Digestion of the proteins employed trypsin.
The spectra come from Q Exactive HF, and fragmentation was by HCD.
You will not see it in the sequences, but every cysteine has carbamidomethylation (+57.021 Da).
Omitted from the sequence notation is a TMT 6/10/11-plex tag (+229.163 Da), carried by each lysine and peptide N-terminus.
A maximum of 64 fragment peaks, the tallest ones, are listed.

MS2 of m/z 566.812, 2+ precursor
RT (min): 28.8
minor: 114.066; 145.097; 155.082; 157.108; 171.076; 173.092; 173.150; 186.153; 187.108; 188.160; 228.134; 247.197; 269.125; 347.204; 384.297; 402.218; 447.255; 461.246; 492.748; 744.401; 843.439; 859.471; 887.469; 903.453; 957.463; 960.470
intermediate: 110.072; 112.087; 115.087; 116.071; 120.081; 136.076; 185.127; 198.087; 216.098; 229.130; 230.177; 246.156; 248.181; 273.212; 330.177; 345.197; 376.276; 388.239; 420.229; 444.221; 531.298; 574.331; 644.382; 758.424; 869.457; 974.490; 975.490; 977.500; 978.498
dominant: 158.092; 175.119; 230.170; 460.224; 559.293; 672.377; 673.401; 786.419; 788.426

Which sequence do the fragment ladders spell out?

A precursor at m/z 566.812 with charge 2+ means a neutral mass of 1131.609 Da.

The y-ion series, read from the C-terminus, with a start of 19.018 (water plus a proton):
y1 175.119: +156.101 = R
y2 246.156: +71.037 = A
y3 347.204: +101.048 = T
y4 461.246: +114.042 = N
y5 574.331: +113.085 = L/I
y6 673.401: +99.070 = V
y7 788.426: +115.025 = D
From the final y ion to the whole peptide (MH+): 344.19 = D with the terminal +229.16

b ladder from the N-terminus, baseline proton = 1.007:
b1 345.197: +344.190 = D with the terminal +229.16
b2 460.224: +115.027 = D
b3 559.293: +99.069 = V
b4 672.377: +113.084 = L/I
b5 786.419: +114.042 = N
b6 887.469: +101.050 = T
(MH+ - H2O) less the final b ion: 227.14 = a gap consistent with A + R, or L/I + N, or Q + V

DDVLNTAR matches; calculated mass 1131.609 Da. The ladders do not distinguish L from I.

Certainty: high, 99%
Ion assignments:
* 175.119 = y1 +R
* 246.156 = y2 +A
* 347.204 = y3 +T
* 461.246 = y4 +N
* 574.331 = y5 +L
* 673.401 = y6 +V
* 788.426 = y7 +D
* 345.197 = b1 +D
* 460.224 = b2 +D
* 559.293 = b3 +V
* 672.377 = b4 +L
* 786.419 = b5 +N
* 887.469 = b6 +T
* 157.108 = y1-H2O
* 158.092 = y1-NH3
* 229.130 = y2-NH3
* 330.177 = y3-NH3
* 444.221 = y4-NH3
* 869.457 = b6-H2O
* 531.298 = a3
* 644.382 = a4
* 758.424 = a5
* 859.471 = a6
* 145.097 = internal TA-CO
* 155.082 = internal TA-H2O
* 173.092 = internal TA
* 198.087 = internal NT-H2O
* 216.098 = internal NT
* 228.134 = internal LN
* 112.087 = immonium R-NH3
* 230.170 = whole tag